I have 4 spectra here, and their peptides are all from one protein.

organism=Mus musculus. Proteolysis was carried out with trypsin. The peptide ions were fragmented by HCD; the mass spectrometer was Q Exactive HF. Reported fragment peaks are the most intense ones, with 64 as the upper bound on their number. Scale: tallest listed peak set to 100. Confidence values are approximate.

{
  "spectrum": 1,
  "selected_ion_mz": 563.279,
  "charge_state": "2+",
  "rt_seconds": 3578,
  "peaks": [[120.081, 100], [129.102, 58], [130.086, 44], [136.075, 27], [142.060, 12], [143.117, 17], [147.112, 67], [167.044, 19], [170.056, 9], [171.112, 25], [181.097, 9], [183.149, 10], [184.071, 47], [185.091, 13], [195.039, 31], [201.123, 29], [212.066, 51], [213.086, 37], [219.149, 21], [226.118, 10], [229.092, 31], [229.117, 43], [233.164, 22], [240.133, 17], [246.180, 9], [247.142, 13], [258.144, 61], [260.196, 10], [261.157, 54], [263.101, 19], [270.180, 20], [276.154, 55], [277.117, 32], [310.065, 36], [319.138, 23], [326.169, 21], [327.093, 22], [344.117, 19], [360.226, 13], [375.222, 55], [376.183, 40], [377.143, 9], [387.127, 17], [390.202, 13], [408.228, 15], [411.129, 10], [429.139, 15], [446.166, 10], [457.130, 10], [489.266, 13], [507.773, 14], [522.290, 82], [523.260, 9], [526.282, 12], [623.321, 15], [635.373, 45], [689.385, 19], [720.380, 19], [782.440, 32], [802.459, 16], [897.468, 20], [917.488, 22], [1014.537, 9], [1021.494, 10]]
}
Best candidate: NNDFLFVEK, probability 0.99
Peak assignments:
m/z 120.081: immonium F
m/z 522.290: y4
m/z 147.112: y1
m/z 258.144: y2-H2O
m/z 129.102: y1-H2O
m/z 276.154: y2
m/z 375.222: y3
m/z 261.157: FL internal
m/z 212.066: b2-NH3
m/z 635.373: y5
m/z 130.086: y1-NH3
m/z 229.117: VE internal
m/z 376.183: DFL internal
m/z 782.440: y6
m/z 229.092: b2
m/z 201.123: VE-CO internal
m/z 233.164: FL-CO internal
m/z 327.093: b3-NH3
m/z 219.149: FV-CO internal
m/z 897.468: y7
m/z 263.101: DF internal
m/z 344.117: b3
m/z 408.228: FLF internal
m/z 247.142: FV internal
m/z 360.226: LFV internal
m/z 489.266: LFVE internal
m/z 377.143: NDF internal

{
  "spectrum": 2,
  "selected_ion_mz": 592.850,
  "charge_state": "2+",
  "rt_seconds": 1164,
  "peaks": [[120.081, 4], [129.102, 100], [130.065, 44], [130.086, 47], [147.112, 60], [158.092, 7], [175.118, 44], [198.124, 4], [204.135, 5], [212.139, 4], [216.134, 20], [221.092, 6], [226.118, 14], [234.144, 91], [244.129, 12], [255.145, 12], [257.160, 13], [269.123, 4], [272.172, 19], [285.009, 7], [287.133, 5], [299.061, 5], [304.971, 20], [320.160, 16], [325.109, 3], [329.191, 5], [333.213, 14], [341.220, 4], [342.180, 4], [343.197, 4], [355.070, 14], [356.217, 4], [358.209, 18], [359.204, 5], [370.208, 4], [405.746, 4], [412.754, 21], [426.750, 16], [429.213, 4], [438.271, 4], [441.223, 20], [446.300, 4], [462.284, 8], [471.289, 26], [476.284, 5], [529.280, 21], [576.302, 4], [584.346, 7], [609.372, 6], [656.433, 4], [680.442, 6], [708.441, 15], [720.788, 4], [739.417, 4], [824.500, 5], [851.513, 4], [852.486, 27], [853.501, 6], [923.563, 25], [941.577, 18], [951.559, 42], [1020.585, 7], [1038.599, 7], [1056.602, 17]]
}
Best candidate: KDERPILVSK, probability 0.99
Peak assignments:
m/z 129.102: y1-H2O
m/z 234.144: y2
m/z 147.112: y1
m/z 130.086: y1-NH3
m/z 951.559: b8
m/z 852.486: b7
m/z 471.289: y8^2
m/z 923.563: y8-H2O
m/z 529.280: b4
m/z 216.134: a2
m/z 941.577: y8
m/z 1056.602: y9
m/z 426.750: b7^2
m/z 333.213: y3
m/z 226.118: b2-H2O
m/z 244.129: b2
m/z 462.284: y8-H2O^2
m/z 1020.585: b9-H2O
m/z 1038.599: b9
m/z 584.346: precursor-NH3^2
m/z 476.284: b8^2
m/z 824.500: a7
m/z 370.208: b6^2
m/z 739.417: b6
m/z 656.433: y6
m/z 446.300: y4

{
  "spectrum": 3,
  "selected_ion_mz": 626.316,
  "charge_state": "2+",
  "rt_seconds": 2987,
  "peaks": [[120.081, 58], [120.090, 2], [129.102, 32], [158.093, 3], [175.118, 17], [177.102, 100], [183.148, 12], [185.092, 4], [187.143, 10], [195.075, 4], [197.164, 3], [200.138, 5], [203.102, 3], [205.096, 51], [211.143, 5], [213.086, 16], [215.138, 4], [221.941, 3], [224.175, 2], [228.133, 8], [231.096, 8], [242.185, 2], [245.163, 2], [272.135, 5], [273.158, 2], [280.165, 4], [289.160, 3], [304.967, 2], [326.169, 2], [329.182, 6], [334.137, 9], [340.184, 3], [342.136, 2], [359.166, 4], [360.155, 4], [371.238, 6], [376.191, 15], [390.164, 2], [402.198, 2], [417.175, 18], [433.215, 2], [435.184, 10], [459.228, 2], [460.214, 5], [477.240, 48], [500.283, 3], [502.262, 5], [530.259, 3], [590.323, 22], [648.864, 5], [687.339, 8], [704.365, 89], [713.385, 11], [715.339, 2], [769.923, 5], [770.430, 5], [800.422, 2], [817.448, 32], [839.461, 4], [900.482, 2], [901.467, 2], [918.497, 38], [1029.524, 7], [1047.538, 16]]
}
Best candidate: GFETINITSNR, probability 0.99
Peak assignments:
m/z 177.102: a2
m/z 704.365: y6
m/z 120.081: immonium F
m/z 205.096: b2
m/z 477.240: y4
m/z 918.497: y8
m/z 817.448: y7
m/z 590.323: y5
m/z 417.175: b4-H2O
m/z 175.118: y1
m/z 1047.538: y9
m/z 213.086: ET-H2O internal
m/z 376.191: y3
m/z 435.184: b4
m/z 187.143: TI-CO internal
m/z 334.137: b3
m/z 687.339: y6-NH3
m/z 231.096: ET internal
m/z 228.133: IN internal
m/z 1029.524: y9-H2O
m/z 329.182: TIN internal
m/z 272.135: y2-NH3
m/z 200.138: IN-CO internal
m/z 460.214: y4-NH3
m/z 359.166: y3-NH3
m/z 215.138: TI internal
m/z 203.102: ET-CO internal
m/z 289.160: y2
m/z 530.259: b5-H2O
m/z 158.093: y1-NH3
m/z 900.482: y8-H2O
m/z 459.228: y4-H2O
m/z 800.422: y7-NH3
m/z 901.467: y8-NH3

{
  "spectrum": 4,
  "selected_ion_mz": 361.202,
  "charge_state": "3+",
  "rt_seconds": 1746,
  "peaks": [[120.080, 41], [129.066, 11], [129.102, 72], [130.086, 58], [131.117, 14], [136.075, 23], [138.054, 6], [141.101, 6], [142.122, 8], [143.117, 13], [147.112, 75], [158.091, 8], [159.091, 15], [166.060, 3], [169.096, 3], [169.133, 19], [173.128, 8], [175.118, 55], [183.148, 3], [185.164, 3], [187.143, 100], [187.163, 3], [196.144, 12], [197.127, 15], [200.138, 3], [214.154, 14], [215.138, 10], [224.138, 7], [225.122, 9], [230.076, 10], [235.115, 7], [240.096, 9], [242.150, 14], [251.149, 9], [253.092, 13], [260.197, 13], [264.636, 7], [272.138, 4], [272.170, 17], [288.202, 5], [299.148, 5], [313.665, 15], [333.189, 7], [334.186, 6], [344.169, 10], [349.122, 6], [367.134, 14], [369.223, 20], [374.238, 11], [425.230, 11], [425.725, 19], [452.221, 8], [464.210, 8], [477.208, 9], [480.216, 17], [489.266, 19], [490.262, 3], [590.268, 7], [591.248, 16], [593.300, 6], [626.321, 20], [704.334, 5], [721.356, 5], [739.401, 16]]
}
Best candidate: TLQLHDNIK, probability 0.99
Peak assignments:
m/z 187.143: a2
m/z 147.112: y1
m/z 129.102: y1-H2O
m/z 130.086: y1-NH3
m/z 626.321: y5
m/z 489.266: y4
m/z 425.725: y7-NH3^2
m/z 480.216: LHDN internal
m/z 739.401: y6
m/z 197.127: b2-H2O
m/z 313.665: y5^2
m/z 367.134: HDN internal
m/z 260.197: y2
m/z 425.230: y7-H2O^2
m/z 374.238: y3
m/z 215.138: b2

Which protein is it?
Ubiquitin carboxyl-terminal hydrolase 26 (Usp26, Q99MX1).

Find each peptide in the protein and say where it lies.
TLQLHDNIK (49-57), NNDFLFVEK (77-85), KDERPILVSK (524-533), GFETINITSNR (588-598).

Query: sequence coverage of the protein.
39 of its 835 residues (5%).